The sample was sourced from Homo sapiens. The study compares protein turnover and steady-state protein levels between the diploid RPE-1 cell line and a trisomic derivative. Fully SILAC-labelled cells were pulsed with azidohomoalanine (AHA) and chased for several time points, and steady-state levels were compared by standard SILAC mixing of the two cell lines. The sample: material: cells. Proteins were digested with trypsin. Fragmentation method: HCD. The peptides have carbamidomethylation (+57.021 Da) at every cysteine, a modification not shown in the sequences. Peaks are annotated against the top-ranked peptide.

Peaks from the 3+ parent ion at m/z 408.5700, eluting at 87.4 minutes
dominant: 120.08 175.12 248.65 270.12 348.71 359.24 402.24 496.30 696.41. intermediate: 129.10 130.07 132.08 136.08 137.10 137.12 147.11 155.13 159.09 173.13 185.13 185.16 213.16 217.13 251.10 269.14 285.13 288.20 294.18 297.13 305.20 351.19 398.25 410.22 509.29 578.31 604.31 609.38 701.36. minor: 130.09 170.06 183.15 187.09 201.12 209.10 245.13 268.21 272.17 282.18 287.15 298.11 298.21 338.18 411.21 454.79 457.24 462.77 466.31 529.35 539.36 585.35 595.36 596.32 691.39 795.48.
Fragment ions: y4++ 248.65 | y4 496.30 | y3 359.24 | y6 696.41 | y6++ 348.71 | y1 175.12 | precursor-H2O+++ 402.24 | int. LV-CO 185.16 | y7++ 398.25 | int. SI-CO 173.13 | b2-H2O 297.13 | int. AI 185.13 | b3-H2O 410.22 | y2 288.20 | y5 609.38 | y5++ 305.20 | imm. W 159.09 | b4-H2O 509.29 | int. LV 213.16 | a2 287.15 | b5-H2O 596.32 | y8++ 454.79 | y7 795.48 | int. SI 201.12 | int. HA 209.10 | int. SIH 338.18 | b3-NH3 411.21
What it could be:
1) QWLVSIHAIR isolated at M+1, 90%
Formula: C57H91N17O13 | Monoisotopic mass: 1221.6982 Da | Bond coverage: 8 of 9 | From protein: Protein phosphatase 1F (PPM1F, P49593) | Organism: Homo sapiens | Observed mass: 1222.688 Da (M+1 peak)